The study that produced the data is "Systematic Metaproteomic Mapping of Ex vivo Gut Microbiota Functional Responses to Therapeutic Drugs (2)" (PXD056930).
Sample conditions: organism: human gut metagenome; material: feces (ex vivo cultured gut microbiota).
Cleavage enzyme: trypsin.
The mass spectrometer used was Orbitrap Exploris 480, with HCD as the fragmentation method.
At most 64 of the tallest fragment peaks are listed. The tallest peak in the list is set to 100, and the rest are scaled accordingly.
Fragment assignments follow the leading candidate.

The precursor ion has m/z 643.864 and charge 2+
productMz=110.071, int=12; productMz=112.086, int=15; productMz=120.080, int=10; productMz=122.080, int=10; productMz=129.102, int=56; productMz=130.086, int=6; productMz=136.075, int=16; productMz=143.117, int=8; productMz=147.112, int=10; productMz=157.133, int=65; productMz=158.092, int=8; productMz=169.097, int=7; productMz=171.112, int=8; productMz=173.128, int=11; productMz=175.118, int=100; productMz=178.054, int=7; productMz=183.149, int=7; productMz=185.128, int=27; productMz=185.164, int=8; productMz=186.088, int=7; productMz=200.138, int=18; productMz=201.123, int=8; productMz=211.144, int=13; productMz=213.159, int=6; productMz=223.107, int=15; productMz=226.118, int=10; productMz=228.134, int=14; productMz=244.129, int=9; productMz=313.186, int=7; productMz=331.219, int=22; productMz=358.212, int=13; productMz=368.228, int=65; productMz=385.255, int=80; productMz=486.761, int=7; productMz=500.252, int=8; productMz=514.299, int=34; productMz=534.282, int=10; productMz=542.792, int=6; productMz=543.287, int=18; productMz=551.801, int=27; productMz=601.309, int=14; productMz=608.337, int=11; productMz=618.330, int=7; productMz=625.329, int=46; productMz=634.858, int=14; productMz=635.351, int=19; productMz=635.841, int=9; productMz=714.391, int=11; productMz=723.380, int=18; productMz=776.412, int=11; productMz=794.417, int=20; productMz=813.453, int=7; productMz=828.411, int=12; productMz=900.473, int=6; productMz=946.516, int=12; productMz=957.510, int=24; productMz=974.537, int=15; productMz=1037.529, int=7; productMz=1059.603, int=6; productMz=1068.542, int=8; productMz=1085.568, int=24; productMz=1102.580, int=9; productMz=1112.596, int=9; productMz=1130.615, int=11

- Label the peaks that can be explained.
    175.12 y(1)
  157.13 a(2)
  551.80 y(10)(2+)
  185.13 b(2)
  957.51 y(9)-NH3
  1085.57 y(10)-NH3
  331.22 y(2)
  635.35 p-NH3(2+)
  543.29 y(10)-NH3(2+)
  974.54 y(9)
  112.09 immonium R-NH3
  634.86 p-H2O(2+)
  601.31 y(5)-NH3
  608.34 y(11)(2+)
  714.39 y(6)-NH3
  226.12 int(GSV-H2O)
  1112.60 b(11)
  244.13 int(GSV)
  500.25 y(4)-NH3
  158.09 y(1)-NH3
  185.16 int(VL-CO)
  813.45 y(7)-NH3
  618.33 y(5)
  186.09 int(QG)
  313.19 b(3)
  213.16 int(VL)
  542.79 y(10)-H2O(2+)

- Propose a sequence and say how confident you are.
  AIQGSVLTGERR
Match probability: 0.99
Other contenders: none found

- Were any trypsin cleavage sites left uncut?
  Missed after R11; count 1.